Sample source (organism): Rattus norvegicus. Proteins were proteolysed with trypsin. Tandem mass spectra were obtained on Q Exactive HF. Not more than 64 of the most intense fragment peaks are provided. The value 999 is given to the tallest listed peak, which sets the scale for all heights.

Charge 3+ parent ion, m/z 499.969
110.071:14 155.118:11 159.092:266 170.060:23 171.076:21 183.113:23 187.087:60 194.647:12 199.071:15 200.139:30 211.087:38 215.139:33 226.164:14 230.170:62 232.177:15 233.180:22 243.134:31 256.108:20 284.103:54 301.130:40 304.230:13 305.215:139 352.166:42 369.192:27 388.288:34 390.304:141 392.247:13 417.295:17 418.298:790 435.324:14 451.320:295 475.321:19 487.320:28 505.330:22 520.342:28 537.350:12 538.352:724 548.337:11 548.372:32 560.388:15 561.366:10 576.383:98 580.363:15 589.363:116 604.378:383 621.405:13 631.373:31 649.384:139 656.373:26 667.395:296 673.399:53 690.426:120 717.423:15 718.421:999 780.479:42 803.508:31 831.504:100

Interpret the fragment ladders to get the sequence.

In neutral form, the 3+ precursor at m/z 499.969 has a mass of 1496.885 Da.

From a start of water plus a proton (19.018), the y ions read from the C-terminal end:
y1 451.320: +432.302 = K(+304.21)
y2 538.352: +87.032 = S
y3 667.395: +129.043 = E
y4 780.479: +113.084 = L/I
Final y -> MH+: 717.41 = residues not identified by this step

b ions in order from the N-terminus, measured from a proton (1.007):
b1 418.298: +417.291 = L/I with the terminal +304.21
b2 604.378: +186.080 = W
b3 718.421: +114.043 = N
b4 831.504: +113.083 = L/I
Taking water and the last b ion from MH+ leaves 648.38 = residues not identified by this step

Peptide: (+304.21)-LWNLESK(+304.21) | calculated mass: 1496.885 Da. Note that the steps do not separate L from I.

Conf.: very high
Peak annotations: [(159.092, "imm W"), (215.139, "int. LE-CO"), (226.164, "y1 2+"), (243.134, "int. LE"), (301.130, "int. WN"), (305.215, "tag ion"), (390.304, "a1"), (418.298, "b1"), (451.320, "y1"), (520.342, "y2-H2O"), (538.352, "y2"), (576.383, "a2"), (604.378, "b2"), (649.384, "y3-H2O"), (667.395, "y3"), (690.426, "a3"), (718.421, "b3"), (780.479, "y4"), (803.508, "a4"), (831.504, "b4")]